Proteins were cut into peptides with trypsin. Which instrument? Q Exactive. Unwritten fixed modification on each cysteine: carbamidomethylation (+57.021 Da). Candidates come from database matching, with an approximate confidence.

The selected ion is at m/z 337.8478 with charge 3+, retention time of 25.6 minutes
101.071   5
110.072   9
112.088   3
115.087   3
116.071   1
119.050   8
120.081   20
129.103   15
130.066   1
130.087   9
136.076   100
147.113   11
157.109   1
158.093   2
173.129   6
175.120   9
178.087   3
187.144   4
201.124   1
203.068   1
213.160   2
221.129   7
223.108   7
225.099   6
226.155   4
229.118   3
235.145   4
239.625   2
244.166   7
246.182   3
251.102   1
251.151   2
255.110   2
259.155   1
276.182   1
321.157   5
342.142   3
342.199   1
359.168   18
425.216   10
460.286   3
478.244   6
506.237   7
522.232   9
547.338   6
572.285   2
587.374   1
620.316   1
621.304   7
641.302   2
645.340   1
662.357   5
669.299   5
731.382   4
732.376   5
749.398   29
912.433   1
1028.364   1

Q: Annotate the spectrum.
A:
  112.088 Imm-R-NH3
  120.081 Imm-F
  129.103 y1-H2O
  130.087 y1-NH3
  136.076 Imm-Y
  147.113 y1
  203.068 internal SD
  223.108 internal YS-CO
  226.155 y2-H2O
  235.145 a2
  244.166 y2
  251.102 internal YS
  359.168 internal SDR
  506.237 internal SDRF
  522.232 internal YSDR
  547.338 y4
  621.304 b5
  645.340 y5-NH3
  662.357 y5
  731.382 y6-H2O
  732.376 y6-NH3
  749.398 y6

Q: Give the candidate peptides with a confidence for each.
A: VYSDRFPK
Confidence in the match: very high, 99%

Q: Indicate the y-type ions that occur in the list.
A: y1, y2, y4, y5 and y6.